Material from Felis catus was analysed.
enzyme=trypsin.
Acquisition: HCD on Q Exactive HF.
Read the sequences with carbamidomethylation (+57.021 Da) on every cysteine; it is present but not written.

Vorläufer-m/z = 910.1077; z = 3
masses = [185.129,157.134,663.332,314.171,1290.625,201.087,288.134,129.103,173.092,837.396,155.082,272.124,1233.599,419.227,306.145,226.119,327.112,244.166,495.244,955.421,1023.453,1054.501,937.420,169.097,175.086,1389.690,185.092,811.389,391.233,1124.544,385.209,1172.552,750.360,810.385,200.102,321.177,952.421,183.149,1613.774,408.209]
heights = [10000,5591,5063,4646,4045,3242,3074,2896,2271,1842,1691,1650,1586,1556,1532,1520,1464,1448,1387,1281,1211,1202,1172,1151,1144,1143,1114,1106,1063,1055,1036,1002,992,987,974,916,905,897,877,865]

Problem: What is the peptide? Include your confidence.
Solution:
  LAEAPSCSVSISHVGPIADSSPASSSSK - very strong, 99%

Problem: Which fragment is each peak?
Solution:
129.103: y1-H2O
155.082: GP internal
157.134: a2
169.097: AP internal
173.092: AE-CO internal
185.092: PS internal
185.129: b2
201.087: AE internal
272.124: AEA internal
314.171: b3
321.177: y3
385.209: b4
408.209: y4
495.244: y5
663.332: y7
750.360: y8
837.396: y9
952.421: y10
1023.453: y11
1172.552: y24²⁺
1233.599: y13
1290.625: y14
1389.690: y15
1613.774: y17

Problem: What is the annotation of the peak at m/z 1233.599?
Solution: m/z 1233.599 is due to y13, that is, the last 13 residues (PIADSSPASSSSK), charge 1+.

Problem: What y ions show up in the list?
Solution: y3, y4, y5, y7, y8, y9, y10, y11, y13, y14, y15, y17 and y24.

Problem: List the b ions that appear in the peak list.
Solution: b2, b3 and b4.

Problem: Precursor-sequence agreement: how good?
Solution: The error is -0.3 ppm, given a calculated m/z of 910.1080.